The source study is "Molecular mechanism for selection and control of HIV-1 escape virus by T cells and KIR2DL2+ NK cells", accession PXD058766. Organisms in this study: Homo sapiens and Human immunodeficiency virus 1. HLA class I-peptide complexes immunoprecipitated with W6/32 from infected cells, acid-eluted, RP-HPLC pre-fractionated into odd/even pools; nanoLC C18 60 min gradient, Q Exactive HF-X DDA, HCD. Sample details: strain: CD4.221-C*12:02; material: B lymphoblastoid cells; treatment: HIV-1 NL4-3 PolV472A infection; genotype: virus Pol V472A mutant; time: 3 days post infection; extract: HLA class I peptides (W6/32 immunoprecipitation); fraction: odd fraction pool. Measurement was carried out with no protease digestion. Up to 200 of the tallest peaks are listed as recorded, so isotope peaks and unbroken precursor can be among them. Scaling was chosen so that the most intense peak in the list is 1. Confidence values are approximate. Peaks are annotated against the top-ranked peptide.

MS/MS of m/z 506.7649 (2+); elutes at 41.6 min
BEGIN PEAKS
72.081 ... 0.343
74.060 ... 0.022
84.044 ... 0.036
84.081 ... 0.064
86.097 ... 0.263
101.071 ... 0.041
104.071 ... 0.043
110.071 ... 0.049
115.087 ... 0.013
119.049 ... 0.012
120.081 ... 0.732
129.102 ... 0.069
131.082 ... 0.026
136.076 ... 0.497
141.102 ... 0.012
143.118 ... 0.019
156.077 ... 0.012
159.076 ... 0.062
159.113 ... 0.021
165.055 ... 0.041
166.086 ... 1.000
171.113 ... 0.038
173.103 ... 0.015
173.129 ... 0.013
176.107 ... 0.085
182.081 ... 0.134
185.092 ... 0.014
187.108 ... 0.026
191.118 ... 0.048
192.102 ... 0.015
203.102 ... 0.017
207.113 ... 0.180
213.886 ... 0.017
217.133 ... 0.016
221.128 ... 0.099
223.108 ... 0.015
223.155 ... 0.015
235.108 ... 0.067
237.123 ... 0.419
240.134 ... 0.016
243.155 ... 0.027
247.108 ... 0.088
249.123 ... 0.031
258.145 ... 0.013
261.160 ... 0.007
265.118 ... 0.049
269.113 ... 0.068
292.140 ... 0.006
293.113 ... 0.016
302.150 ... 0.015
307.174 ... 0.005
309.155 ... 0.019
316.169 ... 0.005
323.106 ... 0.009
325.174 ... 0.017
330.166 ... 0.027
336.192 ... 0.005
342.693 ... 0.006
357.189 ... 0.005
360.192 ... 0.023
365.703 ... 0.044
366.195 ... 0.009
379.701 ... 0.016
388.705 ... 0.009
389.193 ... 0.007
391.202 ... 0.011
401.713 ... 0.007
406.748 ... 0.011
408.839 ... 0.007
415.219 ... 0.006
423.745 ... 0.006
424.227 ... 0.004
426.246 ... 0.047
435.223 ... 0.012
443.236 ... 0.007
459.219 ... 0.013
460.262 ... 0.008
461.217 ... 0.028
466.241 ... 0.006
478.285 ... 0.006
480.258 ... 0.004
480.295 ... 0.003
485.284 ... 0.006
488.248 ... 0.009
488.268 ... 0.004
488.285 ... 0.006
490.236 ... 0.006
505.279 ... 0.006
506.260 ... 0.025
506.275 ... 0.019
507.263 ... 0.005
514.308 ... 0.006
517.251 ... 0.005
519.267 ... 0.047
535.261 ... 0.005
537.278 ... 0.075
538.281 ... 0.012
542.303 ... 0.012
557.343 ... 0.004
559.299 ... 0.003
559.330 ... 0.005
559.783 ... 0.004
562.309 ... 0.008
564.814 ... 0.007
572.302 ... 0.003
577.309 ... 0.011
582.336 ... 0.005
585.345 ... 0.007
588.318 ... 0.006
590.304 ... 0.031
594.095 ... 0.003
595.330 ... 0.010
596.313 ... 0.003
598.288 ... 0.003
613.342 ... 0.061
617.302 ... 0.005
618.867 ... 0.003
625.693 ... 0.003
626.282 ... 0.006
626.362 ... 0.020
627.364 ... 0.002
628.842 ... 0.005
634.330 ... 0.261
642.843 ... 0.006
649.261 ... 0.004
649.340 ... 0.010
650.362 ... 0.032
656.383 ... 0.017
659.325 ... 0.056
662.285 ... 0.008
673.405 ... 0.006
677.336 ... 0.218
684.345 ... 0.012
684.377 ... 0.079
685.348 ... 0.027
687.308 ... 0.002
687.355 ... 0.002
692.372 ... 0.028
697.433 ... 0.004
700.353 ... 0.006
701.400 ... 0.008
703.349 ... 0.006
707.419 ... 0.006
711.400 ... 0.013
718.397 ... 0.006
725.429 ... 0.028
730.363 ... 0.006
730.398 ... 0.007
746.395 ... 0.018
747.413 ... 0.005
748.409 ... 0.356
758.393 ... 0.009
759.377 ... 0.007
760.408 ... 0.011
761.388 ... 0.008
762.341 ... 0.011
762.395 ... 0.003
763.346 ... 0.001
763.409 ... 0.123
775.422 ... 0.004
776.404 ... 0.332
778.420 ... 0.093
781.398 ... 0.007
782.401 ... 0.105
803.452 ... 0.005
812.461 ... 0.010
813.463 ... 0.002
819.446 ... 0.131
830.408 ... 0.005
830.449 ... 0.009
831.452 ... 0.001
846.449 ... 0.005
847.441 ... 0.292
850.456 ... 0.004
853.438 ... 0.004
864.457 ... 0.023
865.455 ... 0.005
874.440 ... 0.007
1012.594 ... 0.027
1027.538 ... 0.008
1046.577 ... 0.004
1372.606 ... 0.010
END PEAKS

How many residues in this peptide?
It contains 9 residues.

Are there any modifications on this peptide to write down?
No, none.

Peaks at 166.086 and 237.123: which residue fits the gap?
gap=71.037; residue=alanine (A); residue mass=71.037

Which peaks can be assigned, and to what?
- imm. V, 72.081
- imm. Q-NH3, 84.044
- imm. Q, 101.071
- imm. F, 120.081
- internal AS-CO, 131.082
- imm. Y, 136.076
- internal VA-CO, 143.118
- internal AS, 159.076
- internal SV-CO, 159.113
- y1, 166.086
- internal VA, 171.113
- internal SV, 187.108
- a2, 207.113
- b2, 235.108
- y2, 237.123
- internal ASV-H2O, 240.134
- internal ASV, 258.145
- b6-H2O++, 330.166
- y3, 336.192
- b7-H2O++, 379.701
- b7++, 388.705
- b8-H2O++, 415.219
- b8++, 424.227
- internal QRAS, 443.236
- b4, 519.267
- a5, 562.309
- b5, 590.304
- a6, 649.340
- y6, 650.362
- b6-H2O, 659.325
- b6, 677.336
- a7, 748.409
- b7-H2O, 758.393
- b7-NH3, 759.377
- y7-H2O, 760.408
- y7-NH3, 761.388
- y7-NH3 isotope, 762.395
- b7, 776.404
- y7, 778.420
- a8, 819.446
- b8-NH3, 830.408
- b8, 847.441

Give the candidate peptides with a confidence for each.
#1 YAQRASVAF - near certain
Probable co-eluting peptide: FTATRPGVY/2 at m/z 506.27, with y1 182.081, b2 249.123, y4 435.223, b5 577.309, y6 692.372, y7 763.409, b8 830.449, y8 864.457